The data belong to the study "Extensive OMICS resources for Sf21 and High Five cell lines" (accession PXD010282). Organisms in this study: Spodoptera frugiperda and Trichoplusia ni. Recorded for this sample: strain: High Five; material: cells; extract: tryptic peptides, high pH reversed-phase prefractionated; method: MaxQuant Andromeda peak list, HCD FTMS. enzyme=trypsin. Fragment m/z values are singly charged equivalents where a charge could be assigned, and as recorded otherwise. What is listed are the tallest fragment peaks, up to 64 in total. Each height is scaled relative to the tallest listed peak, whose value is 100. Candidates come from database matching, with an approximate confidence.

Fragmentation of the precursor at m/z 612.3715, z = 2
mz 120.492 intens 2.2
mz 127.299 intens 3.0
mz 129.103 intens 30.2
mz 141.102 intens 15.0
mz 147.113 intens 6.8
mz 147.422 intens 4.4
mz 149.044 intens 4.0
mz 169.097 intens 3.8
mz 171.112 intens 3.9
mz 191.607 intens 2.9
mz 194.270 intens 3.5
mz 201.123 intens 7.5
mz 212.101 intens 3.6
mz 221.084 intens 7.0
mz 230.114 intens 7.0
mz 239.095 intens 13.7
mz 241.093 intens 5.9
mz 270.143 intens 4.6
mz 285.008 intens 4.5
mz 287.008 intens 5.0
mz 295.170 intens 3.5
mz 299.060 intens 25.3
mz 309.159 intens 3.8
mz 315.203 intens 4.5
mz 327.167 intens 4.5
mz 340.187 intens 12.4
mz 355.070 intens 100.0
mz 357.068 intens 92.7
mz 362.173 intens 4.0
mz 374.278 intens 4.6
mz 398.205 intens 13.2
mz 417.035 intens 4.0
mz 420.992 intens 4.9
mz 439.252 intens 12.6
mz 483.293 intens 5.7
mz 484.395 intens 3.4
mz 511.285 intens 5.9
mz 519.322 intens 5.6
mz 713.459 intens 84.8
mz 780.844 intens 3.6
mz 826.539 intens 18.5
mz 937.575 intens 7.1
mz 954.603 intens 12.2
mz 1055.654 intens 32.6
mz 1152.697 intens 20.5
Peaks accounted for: {"y1 +K": 147.113, "y3 +VK": 374.278, "y6 +PLE": 713.459, "y7 +I": 826.539, "y8 +Q": 954.603, "y9 +T": 1055.654, "y10 +P": 1152.697, "b2 +AP": 169.097, "b3 +T": 270.143, "b4 +Q": 398.205, "b5 +I": 511.285, "y1-18": 129.103, "y8-17": 937.575, "y9-18^2+": 519.322, "a2": 141.102, "a5": 483.293, "int. PTQ": 327.167, "int. PLE": 340.187, "int. PLEV": 439.252}
Suggested sequence: APTQIPLEVKK
Estimated confidence: 0.99
Also possible: none close
Elemental formula: C56H98N14O16
Precursor error: -0.1 ppm
Matched intensity: 48%
Bond coverage: 7 of 10
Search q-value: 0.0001
Source protein: Gamma-taxilin (LOC113499300, A0A7E5W4D6)
Location: 32-42
Taxon: Trichoplusia ni
Measured neutral mass: 1222.728 Da